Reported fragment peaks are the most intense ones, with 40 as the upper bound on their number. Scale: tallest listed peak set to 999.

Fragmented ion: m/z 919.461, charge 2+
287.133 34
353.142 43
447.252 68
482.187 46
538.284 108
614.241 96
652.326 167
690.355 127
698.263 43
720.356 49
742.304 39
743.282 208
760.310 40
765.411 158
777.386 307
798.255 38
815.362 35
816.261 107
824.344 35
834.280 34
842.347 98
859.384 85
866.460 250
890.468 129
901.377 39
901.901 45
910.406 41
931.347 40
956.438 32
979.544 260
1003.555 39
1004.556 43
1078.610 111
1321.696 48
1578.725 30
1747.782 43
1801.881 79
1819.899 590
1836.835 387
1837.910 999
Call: QGTTENEVLTLNYDIK - 99%
PTMs: none | Monoisotopic mass: 1836.9105 Da | Cleavages seen: 9 of 15 | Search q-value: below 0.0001 | Residues the ladder does not order: Q1-T3, T4-E5, N6-E7, Y13-D14, I15-K16
Marked peaks: prec (1837.910); y8 (979.544); y7 (866.460); b7-NH3 (743.282); y5 (652.326); y6 (765.411); y9 (1078.610); y4 (538.284); b8-NH3 (842.347); b6-NH3 (614.241); b8 (859.384); y11 (1321.696); b7 (760.310); b7-H2O (742.304); b3 (287.133); b14 (1578.725)

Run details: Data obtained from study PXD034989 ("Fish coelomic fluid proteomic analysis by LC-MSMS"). Proteins were cut into peptides with trypsin. The spectra were recorded on timsTOF Pro.